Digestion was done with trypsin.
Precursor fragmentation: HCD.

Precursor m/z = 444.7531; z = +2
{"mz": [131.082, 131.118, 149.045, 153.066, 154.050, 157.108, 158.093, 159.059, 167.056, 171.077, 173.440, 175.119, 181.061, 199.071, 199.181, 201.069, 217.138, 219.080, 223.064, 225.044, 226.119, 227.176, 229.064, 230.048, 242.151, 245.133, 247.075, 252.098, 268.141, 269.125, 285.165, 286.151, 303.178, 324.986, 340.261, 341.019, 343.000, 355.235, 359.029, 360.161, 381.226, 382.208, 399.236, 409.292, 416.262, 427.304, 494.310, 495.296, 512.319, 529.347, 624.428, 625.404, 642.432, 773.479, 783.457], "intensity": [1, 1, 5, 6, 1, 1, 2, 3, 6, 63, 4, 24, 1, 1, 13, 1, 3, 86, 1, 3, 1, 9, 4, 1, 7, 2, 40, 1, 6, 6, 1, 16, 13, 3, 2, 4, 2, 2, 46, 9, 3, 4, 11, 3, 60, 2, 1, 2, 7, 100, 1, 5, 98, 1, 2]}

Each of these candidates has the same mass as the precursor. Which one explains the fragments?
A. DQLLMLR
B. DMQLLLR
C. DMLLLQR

Which one? C, DMLLLQR. Matched b and y ions stand at 2 for A, 4 for B and 8 for C.

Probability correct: 99%
Peak labels:
529.347  y4
642.432  y5
219.080  a2
416.262  y3
247.075  b2
175.119  y1
286.151  y2-17
303.178  y2
199.181  internal LL-28
399.236  y3-17
227.176  internal LL
360.161  b3
242.151  internal LQ
512.319  y4-17
625.404  y5-17
229.064  b2-18
217.138  internal ML-28
158.093  y1-17
355.235  internal LLQ
340.261  internal LLL
245.133  internal ML
773.479  y6
285.165  y2-18
157.108  y1-18